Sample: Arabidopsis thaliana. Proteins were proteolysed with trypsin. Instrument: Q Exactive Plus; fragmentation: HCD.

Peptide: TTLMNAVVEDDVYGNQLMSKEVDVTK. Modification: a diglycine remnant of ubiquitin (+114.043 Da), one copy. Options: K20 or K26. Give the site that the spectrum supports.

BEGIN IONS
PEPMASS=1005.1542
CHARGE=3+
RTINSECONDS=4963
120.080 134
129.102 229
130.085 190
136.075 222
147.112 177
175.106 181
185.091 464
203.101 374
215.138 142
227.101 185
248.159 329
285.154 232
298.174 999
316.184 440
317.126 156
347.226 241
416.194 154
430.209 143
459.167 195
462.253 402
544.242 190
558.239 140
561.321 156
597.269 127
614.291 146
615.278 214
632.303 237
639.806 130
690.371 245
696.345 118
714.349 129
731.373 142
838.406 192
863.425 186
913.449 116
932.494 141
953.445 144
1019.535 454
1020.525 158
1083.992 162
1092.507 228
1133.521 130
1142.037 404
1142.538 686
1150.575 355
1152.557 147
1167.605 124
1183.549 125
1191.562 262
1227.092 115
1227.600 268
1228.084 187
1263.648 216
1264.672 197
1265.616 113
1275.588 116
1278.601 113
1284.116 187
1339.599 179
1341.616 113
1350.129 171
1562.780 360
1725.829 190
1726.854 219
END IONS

On the basis of y2 at 248.159, y4 at 462.253 and y6 at 690.371, the site that fits is K20, not K26. K20 is the site: TTLMNAVVEDDVYGNQLMSK(+114.04)EVDVTK.

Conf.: 99%
Interpreted peaks:
129.102	y1-H2O
130.085	y1-NH3
136.075	imm. Y
147.112	y1
175.106	a2
185.091	b2-H2O
203.101	b2
215.138	internal TL
248.159	y2
285.154	internal NAV
298.174	b3-H2O
316.184	b3
317.126	internal MNA
347.226	y3
416.194	internal MNAV
430.209	internal LMNA
459.167	internal VEDD
462.253	y4
544.242	b5-NH3
561.321	y5
614.291	b6-H2O
615.278	b6-NH3
632.303	b6
690.371	y6
714.349	b7-NH3
731.373	b7
863.425	y14 2+
932.494	y7
1019.535	y8
1083.992	y18-NH3 2+
1092.507	y18 2+
1133.521	y19-NH3 2+
1142.037	y19 2+
1142.538	y19 2+ 13C
1150.575	y9
1191.562	y20 2+
1227.092	y21 2+
1227.600	y21 2+ 13C
1263.648	y10
1275.588	y22-NH3 2+
1284.116	y22 2+
1562.780	y13
1725.829	y14